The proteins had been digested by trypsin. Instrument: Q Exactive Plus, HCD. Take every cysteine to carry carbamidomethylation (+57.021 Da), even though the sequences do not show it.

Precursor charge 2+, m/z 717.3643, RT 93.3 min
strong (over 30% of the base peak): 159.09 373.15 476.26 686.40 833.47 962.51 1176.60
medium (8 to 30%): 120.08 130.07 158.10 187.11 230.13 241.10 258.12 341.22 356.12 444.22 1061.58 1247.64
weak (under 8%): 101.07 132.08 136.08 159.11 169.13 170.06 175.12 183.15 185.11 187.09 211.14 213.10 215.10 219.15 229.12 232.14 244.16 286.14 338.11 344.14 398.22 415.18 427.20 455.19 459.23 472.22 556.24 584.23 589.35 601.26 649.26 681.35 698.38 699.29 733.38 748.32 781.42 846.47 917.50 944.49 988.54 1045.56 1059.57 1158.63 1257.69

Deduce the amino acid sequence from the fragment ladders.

The precursor ion (m/z 717.3643, charge 2+) has a neutral mass of 1432.714 Da.

y ions read from the C-terminal end; the starting point is water plus a proton (19.018):
y1 175.12: +156.10 = R
y2 232.14: +57.02 = G
y4 476.26: +244.12 = a gap, perhaps F + P, or L/I + M
y5 589.35: +113.09 = L/I
y6 686.40: +97.05 = P
y7 833.47: +147.07 = F
y8 962.51: +129.04 = E
y9 1061.58: +99.07 = V
y10 1176.60: +115.02 = D
y11 1247.64: +71.04 = A
What remains between the final y ion and the whole peptide (MH+)? 186.08 = W

We read the b series from the N-terminus, starting from a proton (1.007):
b2 258.12: +257.11 = a gap, perhaps A + W, or E + Q
b3 373.15: +115.03 = D
b4 472.22: +99.07 = V
b5 601.26: +129.04 = E
b6 748.32: +147.06 = F

Putting the steps together: WADVEFPL<244.12>GR. This is not a full sequence. L stands for leucine or isoleucine, which have the same mass.

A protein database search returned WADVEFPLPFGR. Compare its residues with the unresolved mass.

PF weighs 244.121, for the gap of 244.12.
Peptide mass: 1432.714 Da (calculated).

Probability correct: 99%
Annotation: 686.40 -> y6 | 833.47 -> y7 | 962.51 -> y8 | 159.09 -> W immonium | 373.15 -> b3 | 1176.60 -> y10 | 476.26 -> y4 | 230.13 -> a2 | 258.12 -> b2 | 1061.58 -> y9 | 1247.64 -> y11 | 444.22 -> a4 | 120.08 -> F immonium | 187.11 -> internal DV-CO | 415.18 -> internal ADVE | 601.26 -> b5 | 459.23 -> y4-NH3 | 344.14 -> internal DVE | 175.12 -> y1 | 472.22 -> b4 | 232.14 -> y2 | 215.10 -> internal DV | 589.35 -> y5 | 211.14 -> internal PL | 183.15 -> internal PL-CO | 286.14 -> internal ADV | 229.12 -> internal VE | 748.32 -> b6
Likely co-fragmented peptide: QTLAGLNPVVIQALTQYPPK (3+, m/z 717.75): 244.16 -> y2 | 341.22 -> y3 | 698.38 -> b7 | 846.47 -> y7 | 917.50 -> y8